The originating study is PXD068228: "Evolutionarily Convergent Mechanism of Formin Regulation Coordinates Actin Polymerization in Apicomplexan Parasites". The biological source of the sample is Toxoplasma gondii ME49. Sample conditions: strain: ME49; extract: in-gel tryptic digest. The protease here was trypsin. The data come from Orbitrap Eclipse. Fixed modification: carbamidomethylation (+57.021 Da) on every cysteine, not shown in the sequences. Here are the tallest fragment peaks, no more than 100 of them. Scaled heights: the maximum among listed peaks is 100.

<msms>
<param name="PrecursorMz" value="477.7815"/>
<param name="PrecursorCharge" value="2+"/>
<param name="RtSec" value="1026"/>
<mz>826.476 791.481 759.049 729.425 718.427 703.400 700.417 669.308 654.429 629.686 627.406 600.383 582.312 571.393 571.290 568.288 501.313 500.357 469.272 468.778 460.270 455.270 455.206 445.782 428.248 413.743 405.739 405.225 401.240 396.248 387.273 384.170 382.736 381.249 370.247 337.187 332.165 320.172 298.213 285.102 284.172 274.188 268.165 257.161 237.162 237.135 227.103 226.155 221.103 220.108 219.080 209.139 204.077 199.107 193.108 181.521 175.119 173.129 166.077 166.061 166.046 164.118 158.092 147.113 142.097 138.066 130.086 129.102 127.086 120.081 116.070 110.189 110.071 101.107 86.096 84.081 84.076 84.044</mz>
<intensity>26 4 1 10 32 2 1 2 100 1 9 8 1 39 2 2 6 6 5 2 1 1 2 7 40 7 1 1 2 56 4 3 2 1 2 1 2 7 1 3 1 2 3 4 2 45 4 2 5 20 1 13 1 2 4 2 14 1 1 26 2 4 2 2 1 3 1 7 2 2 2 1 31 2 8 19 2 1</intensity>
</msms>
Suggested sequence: VHM(ox)AIIVR (99%)
Modified residues: oxidation on M3 | Calculated monoisotopic mass: 953.5481 Da | Precursor mass error: +0.4 ppm | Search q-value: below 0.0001 | Protein: Ribosomal protein RPL23 (RPL23, A0A125YJR7) | Neutral mass: 953.548 Da
What each peak is: 654.43 is y6-CH4SO; 396.25 is y7-CH4SO++; 237.14 is b2; 428.25 is y7++; 571.39 is y5; 718.43 is y6; 110.07 is imm H; 175.12 is y1; 209.14 is a2; 86.10 is imm L/I; 445.78 is parent-CH4SO++; 320.17 is b3-CH4SO; 500.36 is y4; 469.27 is parent-NH3++; 387.27 is y3; 257.16 is y2-NH3; 384.17 is b3; 274.19 is y2; 370.25 is y3-NH3; 568.29 is b5; 158.09 is y1-NH3; 468.78 is parent-H2O++; 455.21 is b4; 332.17 is int. M(ox)AI; 298.21 is int. AII